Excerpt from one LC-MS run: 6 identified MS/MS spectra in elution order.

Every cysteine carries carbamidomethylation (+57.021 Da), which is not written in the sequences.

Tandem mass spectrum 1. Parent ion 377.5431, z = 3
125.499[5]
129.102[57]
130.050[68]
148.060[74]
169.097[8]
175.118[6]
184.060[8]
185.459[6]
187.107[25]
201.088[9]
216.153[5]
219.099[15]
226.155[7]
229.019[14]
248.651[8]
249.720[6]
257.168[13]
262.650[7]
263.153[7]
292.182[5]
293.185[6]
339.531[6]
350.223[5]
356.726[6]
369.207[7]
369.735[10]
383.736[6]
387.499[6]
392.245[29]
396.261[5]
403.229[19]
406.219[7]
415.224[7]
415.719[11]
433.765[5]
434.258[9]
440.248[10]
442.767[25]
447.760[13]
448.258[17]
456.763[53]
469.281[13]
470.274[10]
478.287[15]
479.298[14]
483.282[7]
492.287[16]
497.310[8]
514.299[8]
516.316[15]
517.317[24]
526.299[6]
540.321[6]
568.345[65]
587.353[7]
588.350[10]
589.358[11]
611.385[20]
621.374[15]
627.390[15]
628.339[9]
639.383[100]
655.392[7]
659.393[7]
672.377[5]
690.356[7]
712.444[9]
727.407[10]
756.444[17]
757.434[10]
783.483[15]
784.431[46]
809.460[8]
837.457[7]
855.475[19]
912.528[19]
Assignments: [(148.060, "y1"), (219.099, "y2"), (712.444, "b7"), (356.726, "b7^2+"), (783.483, "b8"), (392.245, "b8^2+"), (912.528, "b9"), (456.763, "b9^2+"), (492.287, "b10^2+"), (130.050, "y1-H2O"), (201.088, "y2-H2O"), (169.097, "b2-NH3"), (383.736, "b8-NH3^2+"), (447.760, "b9-H2O^2+"), (448.258, "b9-NH3^2+"), (483.282, "b10-H2O^2+")]
Proposed sequence: KGVARLSAEAE (90%)
Molecular formula: C47H83N15O17
Cleavages seen: 4 of 10
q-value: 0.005
Source protein: Plectin (PLEC, Q15149)

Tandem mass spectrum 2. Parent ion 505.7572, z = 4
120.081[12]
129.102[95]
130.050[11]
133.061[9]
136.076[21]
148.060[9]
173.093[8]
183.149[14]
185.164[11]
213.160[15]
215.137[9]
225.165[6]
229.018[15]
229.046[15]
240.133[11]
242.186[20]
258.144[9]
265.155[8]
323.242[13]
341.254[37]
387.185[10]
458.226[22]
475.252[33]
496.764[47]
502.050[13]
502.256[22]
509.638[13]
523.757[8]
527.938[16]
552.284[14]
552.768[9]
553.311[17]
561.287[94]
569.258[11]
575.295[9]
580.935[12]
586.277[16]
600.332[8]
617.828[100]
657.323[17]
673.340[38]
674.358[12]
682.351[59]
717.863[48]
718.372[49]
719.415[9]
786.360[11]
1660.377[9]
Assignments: [(148.060, "y1"), (496.764, "y7^2+"), (561.287, "y8^2+"), (617.828, "y9^2+"), (682.351, "y10^2+"), (717.863, "y11^2+"), (258.144, "b2"), (387.185, "b3"), (458.226, "b4"), (586.277, "b5"), (657.323, "b6"), (786.360, "b7"), (130.050, "y1-H2O"), (552.284, "y8-H2O^2+"), (552.768, "y8-NH3^2+"), (673.340, "y10-H2O^2+"), (240.133, "b2-H2O"), (569.258, "b5-NH3"), (136.076, "imm Y"), (718.372, "y11^2+ isotope")]
Proposed sequence: KEEAQAEIEQYRLQRE (99%)
Molecular formula: C85H138N26O31
Cleavages seen: 9 of 15
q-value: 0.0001
Source protein: V-type proton ATPase subunit G 1 (ATP6V1G1, O75348)

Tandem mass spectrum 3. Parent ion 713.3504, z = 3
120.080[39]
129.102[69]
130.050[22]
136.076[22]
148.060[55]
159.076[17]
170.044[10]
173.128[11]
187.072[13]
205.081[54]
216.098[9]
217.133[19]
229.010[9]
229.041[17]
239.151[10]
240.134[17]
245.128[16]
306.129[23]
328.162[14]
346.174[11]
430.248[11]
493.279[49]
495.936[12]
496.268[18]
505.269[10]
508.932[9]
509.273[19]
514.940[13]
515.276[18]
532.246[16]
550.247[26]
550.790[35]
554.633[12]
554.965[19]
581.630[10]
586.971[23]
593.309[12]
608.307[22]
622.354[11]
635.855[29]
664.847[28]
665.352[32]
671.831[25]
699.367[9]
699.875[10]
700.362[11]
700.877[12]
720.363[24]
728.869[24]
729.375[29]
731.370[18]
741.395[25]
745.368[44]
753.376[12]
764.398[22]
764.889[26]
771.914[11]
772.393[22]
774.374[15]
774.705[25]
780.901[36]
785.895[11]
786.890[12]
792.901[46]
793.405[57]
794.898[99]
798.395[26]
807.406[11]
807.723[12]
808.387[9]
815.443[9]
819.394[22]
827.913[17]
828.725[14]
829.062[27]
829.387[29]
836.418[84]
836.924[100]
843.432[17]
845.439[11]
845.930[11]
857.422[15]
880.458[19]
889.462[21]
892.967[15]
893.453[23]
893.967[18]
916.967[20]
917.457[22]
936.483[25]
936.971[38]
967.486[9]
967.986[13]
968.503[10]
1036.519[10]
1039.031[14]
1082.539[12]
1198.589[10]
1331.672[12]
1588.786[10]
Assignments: [(148.060, "y1"), (205.081, "y2"), (306.129, "y3"), (550.247, "y5"), (699.367, "b6"), (671.831, "b11^2+"), (745.368, "b12^2+"), (1588.786, "b13"), (794.898, "b13^2+"), (843.432, "b14^2+"), (916.967, "b15^2+"), (967.486, "b16^2+"), (130.050, "y1-H2O"), (187.072, "y2-H2O"), (532.246, "y5-H2O"), (240.134, "b2-H2O"), (785.895, "b13-H2O^2+"), (328.162, "internal PFT-H2O"), (346.174, "internal PFT"), (120.080, "imm F"), (967.986, "b16^2+ isotope")]
Proposed sequence: KEALEQKDREDFVPFTGE (90%)
Molecular formula: C94H144N24O33
Cleavages seen: 8 of 17
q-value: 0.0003
Source protein: Tropomodulin-2 (TMOD2, Q9NZR1)

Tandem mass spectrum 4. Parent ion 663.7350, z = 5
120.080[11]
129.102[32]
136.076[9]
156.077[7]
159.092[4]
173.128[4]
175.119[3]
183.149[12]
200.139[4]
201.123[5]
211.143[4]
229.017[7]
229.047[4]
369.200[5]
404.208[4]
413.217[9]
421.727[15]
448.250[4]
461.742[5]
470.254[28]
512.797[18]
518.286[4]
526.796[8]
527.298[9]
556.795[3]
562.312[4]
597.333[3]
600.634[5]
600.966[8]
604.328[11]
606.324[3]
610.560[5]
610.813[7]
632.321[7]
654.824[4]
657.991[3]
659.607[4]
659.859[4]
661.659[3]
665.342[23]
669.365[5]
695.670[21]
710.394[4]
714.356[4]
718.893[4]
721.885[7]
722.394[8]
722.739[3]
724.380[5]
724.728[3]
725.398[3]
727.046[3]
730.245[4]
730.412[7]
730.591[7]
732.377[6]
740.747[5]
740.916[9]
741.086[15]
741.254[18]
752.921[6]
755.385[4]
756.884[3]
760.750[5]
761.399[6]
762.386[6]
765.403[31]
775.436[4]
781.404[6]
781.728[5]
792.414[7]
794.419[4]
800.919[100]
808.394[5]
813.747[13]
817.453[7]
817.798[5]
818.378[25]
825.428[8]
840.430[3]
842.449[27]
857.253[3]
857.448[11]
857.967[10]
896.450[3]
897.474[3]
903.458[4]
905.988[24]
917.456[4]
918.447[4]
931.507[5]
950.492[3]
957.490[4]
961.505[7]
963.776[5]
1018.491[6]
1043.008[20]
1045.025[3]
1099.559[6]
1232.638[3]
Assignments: [(632.321, "y5"), (818.378, "y7"), (917.456, "y8"), (1018.491, "y9"), (897.474, "b8"), (600.634, "b15^3+"), (1043.008, "b18^2+"), (695.670, "b18^3+"), (1099.559, "b19^2+"), (201.123, "y2-H2O"), (792.414, "b7-H2O"), (120.080, "imm F"), (600.966, "b15^3+ isotope")]
Proposed sequence: KNMSVHLSPCFRDVQIGDIVTVGECRPLS (90%)
Molecular formula: C141H232N42O44S3
Cleavages seen: 8 of 28
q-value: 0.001
Source protein: Small ribosomal subunit protein uS17 (RPS11, P62280)

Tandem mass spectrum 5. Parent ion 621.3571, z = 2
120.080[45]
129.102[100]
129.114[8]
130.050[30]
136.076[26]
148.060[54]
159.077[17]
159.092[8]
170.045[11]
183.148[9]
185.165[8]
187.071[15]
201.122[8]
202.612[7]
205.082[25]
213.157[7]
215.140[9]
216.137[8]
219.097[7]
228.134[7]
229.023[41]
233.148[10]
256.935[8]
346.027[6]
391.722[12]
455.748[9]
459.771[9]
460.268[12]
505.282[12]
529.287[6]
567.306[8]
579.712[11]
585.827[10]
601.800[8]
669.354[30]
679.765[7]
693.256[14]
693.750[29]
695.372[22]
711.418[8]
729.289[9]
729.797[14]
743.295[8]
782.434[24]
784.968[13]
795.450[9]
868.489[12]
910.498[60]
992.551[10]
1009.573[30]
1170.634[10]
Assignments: [(233.148, "y2"), (460.268, "y4"), (216.137, "b2"), (669.354, "b7"), (782.434, "b8"), (391.722, "b8^2+"), (910.498, "b9"), (455.748, "b9^2+"), (1009.573, "b10"), (505.282, "b10^2+"), (215.140, "y2-H2O"), (992.551, "b10-NH3")]
Proposed sequence: KSPGADLLQVLT (90%)
Molecular formula: C55H96N14O18
Cleavages seen: 5 of 11
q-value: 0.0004
Source protein: Triokinase/FMN cyclase (TKFC, Q3LXA3)

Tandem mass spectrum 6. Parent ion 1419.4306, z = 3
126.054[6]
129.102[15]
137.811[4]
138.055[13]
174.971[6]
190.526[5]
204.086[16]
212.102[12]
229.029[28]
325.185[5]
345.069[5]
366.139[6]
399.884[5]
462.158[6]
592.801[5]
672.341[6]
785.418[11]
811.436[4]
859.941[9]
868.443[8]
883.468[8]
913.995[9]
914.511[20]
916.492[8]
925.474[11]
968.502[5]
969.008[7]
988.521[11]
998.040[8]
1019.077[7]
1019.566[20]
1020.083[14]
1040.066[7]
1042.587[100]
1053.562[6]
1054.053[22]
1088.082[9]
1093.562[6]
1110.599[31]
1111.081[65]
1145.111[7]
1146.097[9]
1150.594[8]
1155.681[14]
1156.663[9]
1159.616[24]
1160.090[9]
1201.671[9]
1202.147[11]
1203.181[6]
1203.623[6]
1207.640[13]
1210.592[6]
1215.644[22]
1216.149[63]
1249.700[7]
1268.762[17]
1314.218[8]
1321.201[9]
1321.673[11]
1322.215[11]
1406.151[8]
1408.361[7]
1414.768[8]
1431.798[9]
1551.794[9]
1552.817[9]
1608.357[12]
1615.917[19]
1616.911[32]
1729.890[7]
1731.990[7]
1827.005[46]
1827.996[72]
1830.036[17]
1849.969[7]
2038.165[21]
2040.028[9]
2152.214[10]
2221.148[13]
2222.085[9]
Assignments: [(1042.587, "y10"), (1155.681, "y11"), (1268.762, "y12"), (1431.798, "y13"), (1615.917, "y15"), (1827.005, "y17"), (913.995, "y17^2+"), (1019.077, "y19^2+"), (1203.623, "b10"), (868.443, "b16^2+"), (968.502, "b18^2+"), (1053.562, "b20^2+"), (1110.599, "b21^2+"), (1215.644, "b23^2+"), (1321.201, "b25^2+"), (1414.768, "y13-NH3"), (1849.969, "y35-NH3^2+"), (859.941, "b16-NH3^2+"), (916.492, "b17-NH3^2+"), (988.521, "b19-NH3^2+"), (1150.594, "b22-NH3^2+"), (672.341, "internal PNPSYL"), (969.008, "b18^2+ isotope"), (1216.149, "b23^2+ isotope"), (1616.911, "y15 isotope"), (1827.996, "y17 isotope")]
Proposed sequence: KLLEGEETRFSTSGLSISGLNPLPNPSYLLPPRILSATTS (90%)
Molecular formula: C190H311N49O61
Cleavages seen: 11 of 39
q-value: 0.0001
Source protein: Alpha-internexin (INA, Q16352)

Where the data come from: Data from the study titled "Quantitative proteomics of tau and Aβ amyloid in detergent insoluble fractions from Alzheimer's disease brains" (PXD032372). Material from Homo sapiens was analysed. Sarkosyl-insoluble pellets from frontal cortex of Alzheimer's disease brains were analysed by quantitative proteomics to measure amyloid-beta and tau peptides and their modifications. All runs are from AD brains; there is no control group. Conditions of this sample: material: frontal cortex; clinical group: Alzheimer's disease. Proteins were cut into peptides with Lys-N. Instrument = Orbitrap Eclipse; fragmentation = HCD.